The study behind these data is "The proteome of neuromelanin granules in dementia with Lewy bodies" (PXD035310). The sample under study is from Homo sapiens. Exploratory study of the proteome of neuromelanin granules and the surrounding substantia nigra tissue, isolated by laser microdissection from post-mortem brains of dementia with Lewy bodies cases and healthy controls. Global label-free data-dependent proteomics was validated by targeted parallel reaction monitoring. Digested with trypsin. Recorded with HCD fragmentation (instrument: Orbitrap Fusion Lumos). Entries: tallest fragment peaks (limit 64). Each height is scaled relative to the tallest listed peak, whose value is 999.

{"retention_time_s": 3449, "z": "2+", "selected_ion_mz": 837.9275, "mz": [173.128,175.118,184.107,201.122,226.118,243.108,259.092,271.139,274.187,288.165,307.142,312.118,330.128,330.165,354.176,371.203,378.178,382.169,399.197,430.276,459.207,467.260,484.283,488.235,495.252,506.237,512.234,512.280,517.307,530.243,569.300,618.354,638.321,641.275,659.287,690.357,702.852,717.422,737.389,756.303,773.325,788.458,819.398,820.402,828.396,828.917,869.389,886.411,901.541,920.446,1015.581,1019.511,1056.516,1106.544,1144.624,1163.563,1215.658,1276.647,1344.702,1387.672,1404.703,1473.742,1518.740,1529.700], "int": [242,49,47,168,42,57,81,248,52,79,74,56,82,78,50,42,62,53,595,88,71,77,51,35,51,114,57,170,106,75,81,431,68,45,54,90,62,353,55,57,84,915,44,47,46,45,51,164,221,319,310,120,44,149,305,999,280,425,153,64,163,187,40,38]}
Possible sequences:
- (+57.02)-VNQIGSVTEAIQAC(+57.02)K | moderate
Peak labels: {"internal VT-CO": 173.128, "internal VT": 201.122, "internal NQ": 243.108, "b2": 271.139, "y2": 307.142, "internal VTE": 330.165, "a3": 371.203, "y3": 378.178, "b3-NH3": 382.169, "b3": 399.197, "a4": 484.283, "b4-NH3": 495.252, "y4": 506.237, "b4": 512.280, "b5": 569.300, "b6-H2O": 638.321, "y6": 690.357, "y13²⁺": 702.852, "b7-H2O": 737.389, "y7": 819.398, "prec-H2O²⁺": 828.917, "y8": 920.446, "y9": 1019.511, "b10": 1056.516, "y10": 1106.544, "y11": 1163.563, "y12": 1276.647, "y13-NH3": 1387.672, "y13": 1404.703, "y14": 1518.740}